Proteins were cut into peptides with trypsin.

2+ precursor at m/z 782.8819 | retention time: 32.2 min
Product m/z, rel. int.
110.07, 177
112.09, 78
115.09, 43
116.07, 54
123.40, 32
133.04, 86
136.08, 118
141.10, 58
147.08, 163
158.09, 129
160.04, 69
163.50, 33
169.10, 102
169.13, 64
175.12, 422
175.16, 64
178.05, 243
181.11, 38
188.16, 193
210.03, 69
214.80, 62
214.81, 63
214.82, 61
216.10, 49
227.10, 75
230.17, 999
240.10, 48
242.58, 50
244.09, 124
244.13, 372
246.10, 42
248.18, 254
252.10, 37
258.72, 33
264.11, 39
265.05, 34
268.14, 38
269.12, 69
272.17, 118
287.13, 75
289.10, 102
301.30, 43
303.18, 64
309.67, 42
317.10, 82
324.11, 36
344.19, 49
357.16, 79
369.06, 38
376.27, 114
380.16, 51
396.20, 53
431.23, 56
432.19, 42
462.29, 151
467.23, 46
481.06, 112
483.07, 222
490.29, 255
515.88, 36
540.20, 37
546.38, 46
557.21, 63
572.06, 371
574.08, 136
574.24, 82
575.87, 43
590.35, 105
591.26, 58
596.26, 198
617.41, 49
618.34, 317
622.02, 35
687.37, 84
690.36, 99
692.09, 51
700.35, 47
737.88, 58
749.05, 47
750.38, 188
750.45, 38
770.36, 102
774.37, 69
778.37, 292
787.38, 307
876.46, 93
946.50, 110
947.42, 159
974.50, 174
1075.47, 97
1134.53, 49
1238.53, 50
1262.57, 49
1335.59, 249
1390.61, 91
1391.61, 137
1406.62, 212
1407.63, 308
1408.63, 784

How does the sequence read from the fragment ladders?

Precursor record: m/z 782.8819 | charge 2+ | neutral mass 1563.749 Da.

y ladder from the C-terminus, baseline water + proton = 19.018:
y1 175.12: +156.10 = R
y2 303.18: +128.06 = Q
y3 431.23: +128.05 = Q
y4 591.26: +160.03 = C(+57.02)
y6 787.38: +196.12 = a gap that could be P + V
y7 947.42: +160.04 = C(+57.02)
y8 1075.47: +128.05 = Q
y9 1238.53: +163.06 = Y
Gap from the last y ion to MH+: 326.23 = P with the terminal +229.16

b series, read from the N-terminus, starting from a proton (1.007):
b2 490.29: +489.28 = a gap that could be L/I + M(+15.99), or P + Y, after taking off the terminal +229.16
b3 618.34: +128.05 = Q
b4 778.37: +160.03 = C(+57.02)
b6 974.50: +196.13 = a gap that could be P + V
b7 1134.53: +160.03 = C(+57.02)
b8 1262.57: +128.04 = Q
The whole peptide (MH+ - H2O) lies 284.18 above the last b ion, matching a gap that could be Q + R

Partial sequence: [+229.1629]-PYQC[+57.0215][196.13 Da]C[+57.0215]QQR.

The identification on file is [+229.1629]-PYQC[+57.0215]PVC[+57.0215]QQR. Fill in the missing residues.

Gap 196.13 -> PV (196.121)
The whole peptide comes to 1563.749 Da, against 1563.749 measured.

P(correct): 0.99
Labelled peaks: 175.12 = y_1, 303.18 = y_2, 431.23 = y_3, 591.26 = y_4, 787.38 = y_6, 947.42 = y_7, 1075.47 = y_8, 1238.53 = y_9, 490.29 = b_2, 618.34 = b_3, 778.37 = b_4, 974.50 = b_6, 1134.53 = b_7, 1262.57 = b_8, 158.09 = y_1-NH3, 574.24 = y_4-NH3, 770.36 = y_6-NH3, 462.29 = a_2, 590.35 = a_3, 750.38 = a_4, 946.50 = a_6, 774.37 = precursor-NH3²⁺, 357.16 = int C[+57.0215]PV, 112.09 = immonium R-NH3, 133.04 = immonium C(cam), 136.08 = immonium Y, 230.17 = intact tag